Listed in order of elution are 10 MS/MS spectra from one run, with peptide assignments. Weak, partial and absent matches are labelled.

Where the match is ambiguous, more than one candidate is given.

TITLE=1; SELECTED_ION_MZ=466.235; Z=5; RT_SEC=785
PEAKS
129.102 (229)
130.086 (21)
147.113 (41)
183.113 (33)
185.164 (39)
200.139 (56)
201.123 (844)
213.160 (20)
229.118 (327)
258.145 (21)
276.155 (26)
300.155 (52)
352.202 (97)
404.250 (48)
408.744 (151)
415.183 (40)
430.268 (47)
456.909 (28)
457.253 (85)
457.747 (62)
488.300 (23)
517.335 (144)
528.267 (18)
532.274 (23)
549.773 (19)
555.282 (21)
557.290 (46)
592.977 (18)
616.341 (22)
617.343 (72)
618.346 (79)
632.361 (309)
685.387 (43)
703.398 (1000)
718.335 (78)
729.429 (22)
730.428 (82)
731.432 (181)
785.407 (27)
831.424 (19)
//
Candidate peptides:
  TEKLGKDGWDVSHQEPMKNK (60%)
Fragment annotation:
y1-H2O: 129.10
y1-NH3: 130.09
y1: 147.11
b7^3: 258.15
y9^2: 549.77
y5: 617.34
Probably mixed in: DLADLKEK (2+), giving b2 229.12, y2 276.16, b3 300.16, y3 404.25, b4 415.18, y4 517.34, b5 528.27, y5 632.36, y6 703.40, b7 785.41

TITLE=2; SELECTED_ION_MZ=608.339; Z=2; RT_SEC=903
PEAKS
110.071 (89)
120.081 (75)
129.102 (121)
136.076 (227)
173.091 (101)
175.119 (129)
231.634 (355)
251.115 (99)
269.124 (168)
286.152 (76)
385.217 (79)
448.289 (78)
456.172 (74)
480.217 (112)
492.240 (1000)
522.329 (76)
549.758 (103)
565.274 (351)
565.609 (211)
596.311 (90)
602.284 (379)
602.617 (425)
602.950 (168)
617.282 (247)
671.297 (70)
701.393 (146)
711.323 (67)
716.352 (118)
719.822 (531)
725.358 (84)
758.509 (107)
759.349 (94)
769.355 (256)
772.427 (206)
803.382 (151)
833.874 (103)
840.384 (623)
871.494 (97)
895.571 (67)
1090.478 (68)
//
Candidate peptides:
  TATAVAGPTGITR (90%)
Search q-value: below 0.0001; From protein: Aerotolerance regulator N-terminal domain-containing protein (Amuc_1165, B2URA5)
Fragment annotation:
b2: 173.09
y1: 175.12
y7: 701.39
y8: 772.43
y9: 871.49
Probably mixed in: ERVPNEDYSVGDRMR (3+), giving b2 286.15, b3 385.22, b5 596.31, b6 725.36, b7 840.38, b9 1090.48

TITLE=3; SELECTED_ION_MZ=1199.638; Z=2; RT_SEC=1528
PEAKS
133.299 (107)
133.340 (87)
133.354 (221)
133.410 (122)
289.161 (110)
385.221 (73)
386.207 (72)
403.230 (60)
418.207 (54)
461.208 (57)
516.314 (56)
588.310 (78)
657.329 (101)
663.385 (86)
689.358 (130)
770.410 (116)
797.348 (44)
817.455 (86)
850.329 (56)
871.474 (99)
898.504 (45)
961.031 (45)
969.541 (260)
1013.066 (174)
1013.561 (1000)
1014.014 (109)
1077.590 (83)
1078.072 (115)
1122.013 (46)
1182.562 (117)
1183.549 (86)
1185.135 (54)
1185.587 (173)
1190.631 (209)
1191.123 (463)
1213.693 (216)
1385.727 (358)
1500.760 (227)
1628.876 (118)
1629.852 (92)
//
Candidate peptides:
  LMESPVLKDGDSIPVKTAVEGGR (99%)
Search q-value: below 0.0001; From protein: Glycosyl hydrolase family 98 putative carbohydrate binding module (Amuc_1438, B2UKY7)
Fragment annotation:
y3: 289.16
y4: 418.21
b4: 461.21
y6: 588.31
b6: 657.33
y7: 689.36
b7: 770.41
y8: 817.46
y17^2: 871.47
b8: 898.50
y19-NH3^2: 961.03
y19^2: 969.54
y20^2: 1013.07
y10: 1013.56
y21^2: 1077.59
b11: 1185.59
precursor-H2O^2: 1190.63
precursor-NH3^2: 1191.12
y12: 1213.69
y14: 1385.73
y15: 1500.76
y16: 1628.88

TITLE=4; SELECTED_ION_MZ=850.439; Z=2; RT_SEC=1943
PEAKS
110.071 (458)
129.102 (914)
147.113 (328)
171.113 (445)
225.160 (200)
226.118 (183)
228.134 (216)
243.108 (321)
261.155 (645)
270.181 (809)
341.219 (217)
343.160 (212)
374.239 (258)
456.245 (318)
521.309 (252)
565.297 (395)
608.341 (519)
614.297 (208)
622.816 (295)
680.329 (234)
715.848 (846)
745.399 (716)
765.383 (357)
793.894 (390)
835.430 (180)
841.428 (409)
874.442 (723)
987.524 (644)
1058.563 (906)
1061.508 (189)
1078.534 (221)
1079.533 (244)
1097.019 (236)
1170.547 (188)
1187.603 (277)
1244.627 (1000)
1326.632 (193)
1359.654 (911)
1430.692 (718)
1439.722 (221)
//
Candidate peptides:
  LGVADGEALEHSFLNK (99%)
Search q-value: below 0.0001; From protein: Protein translocase subunit SecA (secA, B2UPV6)
Fragment annotation:
H immonium: 110.07
y1-H2O: 129.10
y1: 147.11
b2: 171.11
LN internal: 228.13
y2: 261.16
b3: 270.18
b4: 341.22
GVAD internal: 343.16
y3: 374.24
b5: 456.25
y4: 521.31
y5: 608.34
y11-NH3^2: 614.30
y11^2: 622.82
y12^2: 680.33
y13^2: 715.85
y6: 745.40
y14^2: 765.38
y15^2: 793.89
precursor-H2O^2: 841.43
y7: 874.44
y8: 987.52
y9: 1058.56
y10: 1187.60
y11: 1244.63
b13: 1326.63
y12: 1359.65
y13: 1430.69
b14: 1439.72
Probably mixed in: GANLAMEKVEASMHGWAQAPYGTK (3+), giving b3 243.11, y5 565.30, y8 835.43, y10 1078.53

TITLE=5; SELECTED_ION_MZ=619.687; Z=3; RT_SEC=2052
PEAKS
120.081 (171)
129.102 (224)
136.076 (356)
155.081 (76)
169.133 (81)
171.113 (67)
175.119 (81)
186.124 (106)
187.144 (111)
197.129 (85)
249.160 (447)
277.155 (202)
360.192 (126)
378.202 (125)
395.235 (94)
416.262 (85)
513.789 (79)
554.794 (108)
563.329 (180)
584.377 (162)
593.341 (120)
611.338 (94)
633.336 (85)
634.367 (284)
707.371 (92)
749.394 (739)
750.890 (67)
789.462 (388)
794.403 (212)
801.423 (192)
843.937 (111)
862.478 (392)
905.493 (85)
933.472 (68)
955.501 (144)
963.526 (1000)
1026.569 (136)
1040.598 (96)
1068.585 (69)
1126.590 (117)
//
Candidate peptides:
  IREAYPAPGIPVIFSAR (90%)
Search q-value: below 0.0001; From protein: GTPase Der (der, B2UMV5)
Fragment annotation:
F immonium: 120.08
Y immonium: 136.08
y1: 175.12
y7^2: 395.24
y5: 593.34
b5: 633.34
y7: 789.46
b7: 801.42
b9: 955.50
b10: 1068.59
Probably mixed in: LYTIDAFAVAR (2+), giving b2 277.16, b3 378.20, y4 416.26, y5 563.33, y6 634.37, y7 749.39, y8 862.48, y9 963.53, y10 1126.59

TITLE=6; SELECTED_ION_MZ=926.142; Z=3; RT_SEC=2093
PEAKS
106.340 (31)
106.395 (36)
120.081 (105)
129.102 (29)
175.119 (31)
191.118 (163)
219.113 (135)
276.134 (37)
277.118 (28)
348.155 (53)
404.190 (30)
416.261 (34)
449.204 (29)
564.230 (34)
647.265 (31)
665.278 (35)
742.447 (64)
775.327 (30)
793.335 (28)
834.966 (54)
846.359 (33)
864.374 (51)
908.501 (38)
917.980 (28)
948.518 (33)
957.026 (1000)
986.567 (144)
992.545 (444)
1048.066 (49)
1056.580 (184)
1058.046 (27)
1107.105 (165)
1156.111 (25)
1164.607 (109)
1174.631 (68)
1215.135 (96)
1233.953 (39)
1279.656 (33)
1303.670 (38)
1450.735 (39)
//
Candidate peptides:
  AFETDTQAPFGGVIVVNRPMTEGLAR (90%)
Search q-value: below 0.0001; From protein: Bifunctional purine biosynthesis protein PurH (purH, B2URE6)
Fragment annotation:
F immonium: 120.08
y1: 175.12
a2: 191.12
b2: 219.11
FE internal: 277.12
b3: 348.16
y4: 416.26
b4: 449.20
b5: 564.23
b6-H2O: 647.27
b6: 665.28
b7-H2O: 775.33
b7: 793.34
y16^2: 834.97
b8-H2O: 846.36
b8: 864.37
y17^2: 908.50
y18-NH3^2: 948.52
y18^2: 957.03
y19^2: 992.55
y20-NH3^2: 1048.07
y20^2: 1056.58
y21^2: 1107.11
y22^2: 1164.61
y23^2: 1215.14
y24^2: 1279.66

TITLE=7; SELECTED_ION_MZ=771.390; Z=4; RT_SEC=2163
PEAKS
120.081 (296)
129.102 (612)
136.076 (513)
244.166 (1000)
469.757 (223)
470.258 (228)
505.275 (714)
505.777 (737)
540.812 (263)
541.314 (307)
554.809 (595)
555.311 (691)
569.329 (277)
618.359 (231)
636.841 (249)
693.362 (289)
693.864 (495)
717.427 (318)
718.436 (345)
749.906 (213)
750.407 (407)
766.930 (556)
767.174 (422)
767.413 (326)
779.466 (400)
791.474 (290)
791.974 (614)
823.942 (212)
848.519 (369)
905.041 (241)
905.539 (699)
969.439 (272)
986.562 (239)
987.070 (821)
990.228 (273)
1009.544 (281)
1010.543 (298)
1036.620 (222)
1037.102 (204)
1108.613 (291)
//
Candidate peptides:
  RPGFTGNMMPGRNAFDTSVETVVKDSLR (60%)
Fragment annotation:
F immonium: 120.08
y5: 618.36
y6: 717.43
b18^2: 969.44
Probably mixed in: LGDKRPAAEAVYNLFINATKKPLPVEPK (4+), giving y2 244.17, y5 569.33, y7 779.47, b10 1009.54, b11 1108.61

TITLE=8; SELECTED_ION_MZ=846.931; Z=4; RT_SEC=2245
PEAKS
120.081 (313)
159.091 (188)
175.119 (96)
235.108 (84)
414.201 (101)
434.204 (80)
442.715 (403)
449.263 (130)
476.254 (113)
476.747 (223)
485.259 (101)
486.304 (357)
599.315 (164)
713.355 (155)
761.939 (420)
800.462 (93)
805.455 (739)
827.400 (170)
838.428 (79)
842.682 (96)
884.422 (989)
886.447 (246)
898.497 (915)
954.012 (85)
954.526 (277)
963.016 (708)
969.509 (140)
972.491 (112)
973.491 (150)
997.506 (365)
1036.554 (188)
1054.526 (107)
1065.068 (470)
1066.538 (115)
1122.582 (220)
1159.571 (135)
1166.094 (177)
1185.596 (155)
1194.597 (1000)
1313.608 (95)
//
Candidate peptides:
  LRVDDGGNGIGSDGFEWSGLRLEGPGGTVPLTR (99%)
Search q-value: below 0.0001; From protein: PDZ domain-containing protein (Amuc_2107, B2UPN8)
Fragment annotation:
F immonium: 120.08
W immonium: 159.09
y1: 175.12
b8^2: 414.20
b9-NH3^2: 434.20
b9^2: 442.72
y9^2: 449.26
y4: 486.30
b5: 599.32
b7: 713.36
y15^2: 761.94
y8: 800.46
y16^2: 805.46
b8: 827.40
b9: 884.42
y17^2: 898.50
y18-H2O^2: 954.01
y18^2: 963.02
a10: 969.51
b10: 997.51
y19^2: 1036.55
b11: 1054.53
y20^2: 1065.07
y21^2: 1122.58
y22^2: 1166.09
y23-H2O^2: 1185.60
y23^2: 1194.60
b14: 1313.61

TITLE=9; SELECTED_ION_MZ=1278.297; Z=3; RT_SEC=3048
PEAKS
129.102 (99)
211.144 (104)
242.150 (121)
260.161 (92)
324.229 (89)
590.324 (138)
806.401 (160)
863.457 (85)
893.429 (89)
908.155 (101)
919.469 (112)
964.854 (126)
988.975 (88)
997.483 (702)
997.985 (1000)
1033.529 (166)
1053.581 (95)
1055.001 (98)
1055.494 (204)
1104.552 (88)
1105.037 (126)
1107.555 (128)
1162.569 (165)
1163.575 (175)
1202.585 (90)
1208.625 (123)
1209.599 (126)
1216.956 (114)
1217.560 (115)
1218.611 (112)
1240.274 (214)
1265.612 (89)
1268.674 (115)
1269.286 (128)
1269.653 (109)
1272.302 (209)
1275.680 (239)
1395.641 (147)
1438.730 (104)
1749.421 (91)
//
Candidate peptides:
  NCPLILLGECNLDKVVDPAGGSWYLENLTDEASRK (90%)
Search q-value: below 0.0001; From protein: Methylmalonyl-CoA mutase (Amuc_1984, B2UNS9)
Fragment annotation:
y1-H2O: 129.10
PLI internal: 324.23
y5: 590.32
y7: 806.40
y8: 919.47
y18-NH3^2: 988.98
y18^2: 997.48
y18^2 isotope: 997.99
y9: 1033.53
y19^2: 1055.00
y19^2 isotope: 1055.49
b22^2: 1105.04
y10: 1162.57
y10 isotope: 1163.58
y22-NH3^2: 1209.60
precursor-H2O^3: 1272.30
y12: 1438.73

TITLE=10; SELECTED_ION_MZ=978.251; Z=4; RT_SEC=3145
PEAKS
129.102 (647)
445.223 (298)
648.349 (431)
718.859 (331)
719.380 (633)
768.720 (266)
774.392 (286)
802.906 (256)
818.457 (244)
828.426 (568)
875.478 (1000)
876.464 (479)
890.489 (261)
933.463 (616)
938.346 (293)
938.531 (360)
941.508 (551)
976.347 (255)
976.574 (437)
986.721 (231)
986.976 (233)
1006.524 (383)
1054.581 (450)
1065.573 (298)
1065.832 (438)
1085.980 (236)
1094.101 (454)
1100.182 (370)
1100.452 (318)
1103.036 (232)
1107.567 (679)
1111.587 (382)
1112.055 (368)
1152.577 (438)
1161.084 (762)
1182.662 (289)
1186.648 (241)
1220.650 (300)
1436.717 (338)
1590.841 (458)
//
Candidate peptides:
  [-17.0265]-QVHLDELTRSDAAPAFGGIENVP[+15.9949]TTAITMGVATIMGAR (30%)
  [-17.0265]-QVH[+15.9949]LDELTRSDAAPAFGGIENVPTTAITMGVATIMGAR (20%)
  [-17.0265]-QVHLDELTRSDAAP[+15.9949]AFGGIENVPTTAITMGVATIMGAR (5%)
The peaks do not settle the modification site.
Fragment annotation (top candidate):
y6: 648.35
y7: 719.38
b22^3: 768.72
y8: 818.46
y9: 875.48
y10: 1006.52
b21^2: 1103.04
y11: 1107.57
b22^2: 1152.58
y12: 1220.65

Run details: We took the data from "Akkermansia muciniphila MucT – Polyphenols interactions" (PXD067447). Source organism: Akkermansia muciniphila ATCC BAA-835. The study examines how the gut bacterium Akkermansia muciniphila MucT adapts at the proteome level to dietary proanthocyanidins, with attention to iron acquisition and xenosiderophore uptake. Cultures were grown in basal medium with cranberry PACs, grape skin PACs, urolithin A or a vehicle control, in triplicate, and harvested after 12 and 21 hours. Sample conditions: strain: MucT (ATCC BAA-835); material: cells; medium: basal medium; treatment: vehicle control; time: 21 h. For digestion, trypsin was used. Instrument used: Orbitrap Exploris 480. Fragmentation used: HCD.